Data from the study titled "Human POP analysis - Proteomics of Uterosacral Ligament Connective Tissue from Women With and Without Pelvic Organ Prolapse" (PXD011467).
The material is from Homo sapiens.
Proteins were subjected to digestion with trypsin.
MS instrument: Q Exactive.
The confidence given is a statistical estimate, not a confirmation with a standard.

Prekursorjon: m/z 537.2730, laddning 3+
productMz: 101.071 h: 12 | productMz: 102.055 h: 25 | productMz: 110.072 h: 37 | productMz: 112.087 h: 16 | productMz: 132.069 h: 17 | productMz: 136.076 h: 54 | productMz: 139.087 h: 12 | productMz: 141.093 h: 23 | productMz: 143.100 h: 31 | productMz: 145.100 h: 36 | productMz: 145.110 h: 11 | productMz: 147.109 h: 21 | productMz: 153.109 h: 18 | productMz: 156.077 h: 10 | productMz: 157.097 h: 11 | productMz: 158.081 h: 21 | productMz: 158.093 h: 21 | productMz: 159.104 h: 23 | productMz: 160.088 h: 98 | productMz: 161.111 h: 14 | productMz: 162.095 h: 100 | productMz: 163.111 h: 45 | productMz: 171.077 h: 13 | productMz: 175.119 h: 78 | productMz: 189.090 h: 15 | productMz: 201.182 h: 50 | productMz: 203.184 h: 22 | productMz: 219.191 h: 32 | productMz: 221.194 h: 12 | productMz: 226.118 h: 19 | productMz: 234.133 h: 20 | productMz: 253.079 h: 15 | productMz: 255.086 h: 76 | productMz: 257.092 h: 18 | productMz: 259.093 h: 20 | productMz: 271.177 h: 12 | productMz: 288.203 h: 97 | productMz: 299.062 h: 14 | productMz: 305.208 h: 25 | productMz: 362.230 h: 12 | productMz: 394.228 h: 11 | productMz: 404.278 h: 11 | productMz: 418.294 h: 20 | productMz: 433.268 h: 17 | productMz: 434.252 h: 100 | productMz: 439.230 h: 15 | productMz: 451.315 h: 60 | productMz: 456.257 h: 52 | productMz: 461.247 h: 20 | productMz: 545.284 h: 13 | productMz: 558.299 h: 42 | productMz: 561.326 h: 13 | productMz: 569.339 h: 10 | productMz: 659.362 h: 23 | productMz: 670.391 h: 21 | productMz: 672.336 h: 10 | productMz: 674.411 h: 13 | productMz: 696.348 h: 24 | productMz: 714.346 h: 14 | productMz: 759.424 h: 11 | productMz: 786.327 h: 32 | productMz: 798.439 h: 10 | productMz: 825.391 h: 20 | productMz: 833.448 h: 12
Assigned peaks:
175.119 → y1
461.247 → y4
558.299 → y5
672.336 → y6
434.252 → b1
696.348 → b3
825.391 → b4
158.093 → y1-NH3
101.071 → immonium Q
102.055 → immonium E
112.087 → immonium R-NH3
Peptide call: [+304.2054]-EFDELNPSAQR
Match probability: 99%
Mods: an iTRAQ 8-plex tag on the N-terminus; Monoisotopic mass: 1608.8051 Da; Error: -4.9 ppm; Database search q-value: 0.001; Protein: Sarcoplasmic/endoplasmic reticulum calcium ATPase 2 (ATP2A2, P16615); Position in protein: 656-666; Species: Homo sapiens; Precursor neutral mass: 1608.797 Da; Residues the ladder does not order: F2-D3, S8-Q10